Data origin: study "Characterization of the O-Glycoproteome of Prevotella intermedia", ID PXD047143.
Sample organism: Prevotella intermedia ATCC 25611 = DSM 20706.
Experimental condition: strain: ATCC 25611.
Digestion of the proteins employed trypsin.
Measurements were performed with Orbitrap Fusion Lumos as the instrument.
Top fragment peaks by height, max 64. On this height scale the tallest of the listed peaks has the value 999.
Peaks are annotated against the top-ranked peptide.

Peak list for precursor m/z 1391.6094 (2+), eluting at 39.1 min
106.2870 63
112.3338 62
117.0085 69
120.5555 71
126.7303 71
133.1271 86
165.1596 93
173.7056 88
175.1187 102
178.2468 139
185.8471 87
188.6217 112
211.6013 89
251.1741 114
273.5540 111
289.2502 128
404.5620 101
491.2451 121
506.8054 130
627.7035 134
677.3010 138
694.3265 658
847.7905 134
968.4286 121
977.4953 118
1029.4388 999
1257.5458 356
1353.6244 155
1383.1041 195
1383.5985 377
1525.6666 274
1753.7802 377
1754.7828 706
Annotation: 175.1187 (y1); 694.3265 (y6); 1029.4388 (y9); 1257.5458 (y11); 1353.6244 (b11); 1525.6666 (b13); 1753.7802 (b15); 677.3010 (y6-NH3); 1383.1041 (p-NH3^2+); 1383.5985 (p-NH3^2+ isotope); 1754.7828 (b15 isotope)
Suggested sequence: IYAEAGWNRYEGDLDGYDQGYGNR
Est. probability: 60%
Lower-ranked matches: another sequence or form 40%
Neutral mass: 2781.204 Da